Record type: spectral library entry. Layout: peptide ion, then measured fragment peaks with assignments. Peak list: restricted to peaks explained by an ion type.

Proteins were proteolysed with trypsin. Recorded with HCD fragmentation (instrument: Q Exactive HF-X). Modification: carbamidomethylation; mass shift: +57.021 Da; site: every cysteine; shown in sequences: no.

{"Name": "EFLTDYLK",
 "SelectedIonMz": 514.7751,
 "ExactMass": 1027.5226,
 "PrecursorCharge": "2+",
 "mzs": [752.43, 734.42, 639.34, 621.33, 538.29, 493.23, 473.25, 423.27, 380.15, 376.72, 330.17, 279.10, 277.12, 260.20, 259.11, 249.13, 217.08, 215.14, 197.13, 187.15, 147.11, 136.08, 130.09, 129.10, 120.08, 102.06],
 "intensities": [0.53, 0.05, 1.00, 0.04, 0.38, 0.11, 0.07, 0.27, 0.26, 0.04, 0.07, 0.07, 0.13, 0.23, 0.14, 0.55, 0.04, 0.13, 0.05, 0.10, 0.30, 0.16, 0.14, 0.13, 0.35, 0.05],
 "annotation": ["y6", "y6-H2O", "y5", "y5-H2O", "y4", "LTDY internal", "b4-H2O", "y3", "TDY internal", "y6^2+", "LTD internal", "DY internal", "b2", "y2", "b2-H2O", "a2", "TD internal", "LT internal", "LT-H2O internal", "LT-CO internal", "y1", "immonium Y", "y1-NH3", "y1-H2O", "immonium F", "a1"]}
Reliability: 0.99